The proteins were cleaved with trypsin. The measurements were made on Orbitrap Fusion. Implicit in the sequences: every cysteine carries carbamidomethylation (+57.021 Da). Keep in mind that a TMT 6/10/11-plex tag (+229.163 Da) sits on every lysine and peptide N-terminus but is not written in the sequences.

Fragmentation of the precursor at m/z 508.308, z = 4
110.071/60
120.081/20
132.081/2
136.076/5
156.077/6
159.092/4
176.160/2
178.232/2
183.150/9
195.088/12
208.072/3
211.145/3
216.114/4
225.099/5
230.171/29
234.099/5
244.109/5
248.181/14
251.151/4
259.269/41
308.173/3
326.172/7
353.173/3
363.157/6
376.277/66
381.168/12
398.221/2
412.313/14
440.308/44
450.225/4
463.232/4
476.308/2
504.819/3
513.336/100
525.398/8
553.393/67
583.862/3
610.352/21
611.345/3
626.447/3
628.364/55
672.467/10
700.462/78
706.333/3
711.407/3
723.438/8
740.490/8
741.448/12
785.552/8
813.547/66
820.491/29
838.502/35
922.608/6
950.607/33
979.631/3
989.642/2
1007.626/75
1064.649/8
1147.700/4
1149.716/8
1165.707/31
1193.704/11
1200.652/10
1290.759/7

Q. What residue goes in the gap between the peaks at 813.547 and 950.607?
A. For a gap of 137.060, the match is histidine (H), with residue mass 137.059.

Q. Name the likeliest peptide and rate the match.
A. PIIFLHGWPLNHK
Confidence: 0.99

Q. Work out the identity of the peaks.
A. [(110.071, "Imm-H"), (120.081, "Imm-F"), (159.092, "Imm-W"), (183.150, "internal PL-CO"), (195.088, "internal HG"), (211.145, "internal PL"), (216.114, "internal GW-CO"), (230.171, "cleaved tag"), (244.109, "internal GW"), (251.151, "internal LH"), (308.173, "internal LHG"), (376.277, "y1"), (381.168, "internal HGW"), (398.221, "internal FLH"), (412.313, "a2"), (440.308, "b2"), (513.336, "y2"), (525.398, "a3"), (553.393, "b3"), (610.352, "y3-NH3"), (672.467, "a4"), (700.462, "b4"), (723.438, "y4-NH3"), (785.552, "a5"), (813.547, "b5"), (820.491, "y5-NH3"), (922.608, "a6"), (950.607, "b6"), (979.631, "a7"), (1007.626, "b7"), (1165.707, "a8"), (1193.704, "b8"), (1200.652, "y8-NH3"), (1290.759, "b9")]

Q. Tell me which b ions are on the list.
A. b2, b3, b4, b5, b6, b7, b8 and b9.

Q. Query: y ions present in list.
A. y1 and y2.

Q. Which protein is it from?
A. AB hydrolase superfamily protein YisY (yisY, O06734), residues 23 to 35.

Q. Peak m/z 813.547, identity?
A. The peak at m/z 813.547 is assigned to b5, which represents the first 5 residues (PIIFL), charge 1+.